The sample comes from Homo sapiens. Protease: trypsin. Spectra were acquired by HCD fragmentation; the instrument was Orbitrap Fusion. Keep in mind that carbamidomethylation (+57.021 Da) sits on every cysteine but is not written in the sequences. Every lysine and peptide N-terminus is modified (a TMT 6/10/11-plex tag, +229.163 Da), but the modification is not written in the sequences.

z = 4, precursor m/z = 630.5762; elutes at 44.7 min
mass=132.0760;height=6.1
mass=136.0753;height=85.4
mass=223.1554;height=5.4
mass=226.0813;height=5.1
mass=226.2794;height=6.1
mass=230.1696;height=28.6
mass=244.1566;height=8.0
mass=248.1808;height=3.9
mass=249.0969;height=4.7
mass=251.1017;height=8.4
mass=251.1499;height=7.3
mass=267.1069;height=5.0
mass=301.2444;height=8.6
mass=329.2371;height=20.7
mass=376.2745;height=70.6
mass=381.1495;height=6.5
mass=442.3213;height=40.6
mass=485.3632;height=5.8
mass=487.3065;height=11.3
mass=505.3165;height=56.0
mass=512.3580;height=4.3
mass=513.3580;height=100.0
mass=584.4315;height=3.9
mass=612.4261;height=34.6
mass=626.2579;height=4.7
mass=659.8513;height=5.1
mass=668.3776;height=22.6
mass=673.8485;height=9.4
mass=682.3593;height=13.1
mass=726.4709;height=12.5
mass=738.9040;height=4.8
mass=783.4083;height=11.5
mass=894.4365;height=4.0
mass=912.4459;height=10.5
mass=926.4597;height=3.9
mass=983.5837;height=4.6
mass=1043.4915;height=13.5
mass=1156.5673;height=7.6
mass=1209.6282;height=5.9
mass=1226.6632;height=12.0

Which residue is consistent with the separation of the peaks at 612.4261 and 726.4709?
The observed gap, 114.0448, agrees with the residue mass of asparagine (N), 114.0429.

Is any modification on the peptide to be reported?
No.

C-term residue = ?
K, that is, lysine.

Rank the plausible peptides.
VLAVNQENEHLMEDYEK 0.99

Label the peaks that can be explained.
imm(Y) (136.0753); int(HL-28) (223.1554); whole tag (230.1696); y2-18(2+) (244.1566); int(EH-18) (249.0969); int(HL) (251.1499); int(EH) (267.1069); a1 (301.2444); b1 (329.2371); y1 (376.2745); int(NEH) (381.1495); b2 (442.3213); a3 (485.3632); y2-18 (487.3065); y2 (505.3165); b3 (513.3580); a4 (584.4315); b4 (612.4261); y3 (668.3776); b10-17(2+) (673.8485); b10(2+) (682.3593); b5 (726.4709); b11(2+) (738.9040); y4 (783.4083); y5-18 (894.4365); y5 (912.4459); b14(2+) (926.4597); b7 (983.5837); y6 (1043.4915); y7 (1156.5673); b9-17 (1209.6282); b9 (1226.6632)

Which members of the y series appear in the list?
y1, y2, y3, y4, y5, y6 and y7.

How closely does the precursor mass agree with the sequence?
The calculated m/z equals 630.5768; accordingly, the error equals -0.9 ppm.

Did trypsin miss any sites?
No site was missed.

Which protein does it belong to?
Alpha-actinin-4 (ACTN4, O43707), residues 284 to 300.